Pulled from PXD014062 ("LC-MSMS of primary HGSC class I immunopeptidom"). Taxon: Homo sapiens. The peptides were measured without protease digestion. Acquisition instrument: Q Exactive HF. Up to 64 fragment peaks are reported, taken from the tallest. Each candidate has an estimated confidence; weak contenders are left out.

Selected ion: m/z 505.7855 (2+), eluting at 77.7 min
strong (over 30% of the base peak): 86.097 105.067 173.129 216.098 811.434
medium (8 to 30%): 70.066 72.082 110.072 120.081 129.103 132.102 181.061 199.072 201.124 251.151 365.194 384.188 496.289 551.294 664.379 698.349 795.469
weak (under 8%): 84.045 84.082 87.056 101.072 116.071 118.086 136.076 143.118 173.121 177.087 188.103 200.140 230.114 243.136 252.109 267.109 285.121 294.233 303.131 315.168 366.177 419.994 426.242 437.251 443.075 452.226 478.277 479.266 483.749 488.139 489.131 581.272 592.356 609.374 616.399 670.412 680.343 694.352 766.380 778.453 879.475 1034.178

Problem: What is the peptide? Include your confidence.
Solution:
- SQSVIHNLL | 99%

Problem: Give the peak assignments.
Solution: 132.102 [y1] | 496.289 [y4] | 609.374 [y5] | 795.469 [y7] | 216.098 [b2] | 303.131 [b3] | 766.380 [b7] | 879.475 [b8] | 478.277 [y4-H2O] | 479.266 [y4-NH3] | 778.453 [y7-NH3] | 199.072 [b2-NH3] | 285.121 [b3-H2O] | 384.188 [b4-H2O] | 188.103 [a2] | 315.168 [int. QSV] | 365.194 [int. IHN] | 437.251 [int. SVIH] | 72.082 [imm. V] | 84.045 [imm. Q-NH3] | 86.097 [imm. L/I] | 87.056 [imm. N] | 101.072 [imm. Q] | 110.072 [imm. H]

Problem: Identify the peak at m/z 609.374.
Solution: At m/z 609.374: y5, corresponding to the last 5 residues (IHNLL), charge 1+.